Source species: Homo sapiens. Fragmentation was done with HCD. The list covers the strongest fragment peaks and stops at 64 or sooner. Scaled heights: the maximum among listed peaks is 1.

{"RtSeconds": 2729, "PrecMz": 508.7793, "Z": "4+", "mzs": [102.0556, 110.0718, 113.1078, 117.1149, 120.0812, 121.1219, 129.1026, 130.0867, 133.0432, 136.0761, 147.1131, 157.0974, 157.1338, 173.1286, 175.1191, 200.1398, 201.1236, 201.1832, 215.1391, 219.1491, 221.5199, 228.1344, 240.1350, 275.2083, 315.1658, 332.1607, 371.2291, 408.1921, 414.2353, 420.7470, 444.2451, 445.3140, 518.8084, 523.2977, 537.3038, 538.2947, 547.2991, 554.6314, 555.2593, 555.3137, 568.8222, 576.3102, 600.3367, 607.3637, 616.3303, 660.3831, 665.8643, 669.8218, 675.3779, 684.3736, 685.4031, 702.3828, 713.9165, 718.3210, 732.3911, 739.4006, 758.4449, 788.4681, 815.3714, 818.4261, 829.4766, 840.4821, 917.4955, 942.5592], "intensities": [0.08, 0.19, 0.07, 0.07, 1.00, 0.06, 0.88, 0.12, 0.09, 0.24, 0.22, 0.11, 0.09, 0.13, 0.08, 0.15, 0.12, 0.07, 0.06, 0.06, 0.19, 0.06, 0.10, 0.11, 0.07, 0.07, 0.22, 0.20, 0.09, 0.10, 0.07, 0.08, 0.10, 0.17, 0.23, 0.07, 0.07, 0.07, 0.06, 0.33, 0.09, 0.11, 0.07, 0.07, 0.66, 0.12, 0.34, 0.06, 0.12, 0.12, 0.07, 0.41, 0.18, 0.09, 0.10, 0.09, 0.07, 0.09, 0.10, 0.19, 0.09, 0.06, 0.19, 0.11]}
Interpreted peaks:
y(1): 147.1131
y(2): 275.2083
y(4): 445.3140
y(7): 818.4261
y(8): 917.4955
y(9)++: 523.2977
y(11)++: 616.3303
y(12)++: 665.8643
y(12)+++: 444.2451
y(13)++: 739.4006
y(15)+++: 554.6314
b(3): 371.2291
b(5): 555.3137
b(6): 702.3828
y(1)-H2O: 129.1026
y(1)-NH3: 130.0867
b(2)-H2O: 240.1350
b(5)-H2O: 537.3038
b(6)-H2O: 684.3736
int VG: 157.0974
int GEK: 315.1658
int PSF: 332.1607
int VGEK: 414.2353
imm E: 102.0556
imm F: 120.0812
Top candidate: KELPSFVGEKVDEEGLKK
Reliability: 99%
Next best: n/a
Molecular formula: C91H150N22O30
Monoisotopic mass: 2031.0888 Da
Mass error: -0.4 ppm
From protein: Protein S100-A2 (S100A2, P29034)
Protein positions: 41-58
Protein's organism: Homo sapiens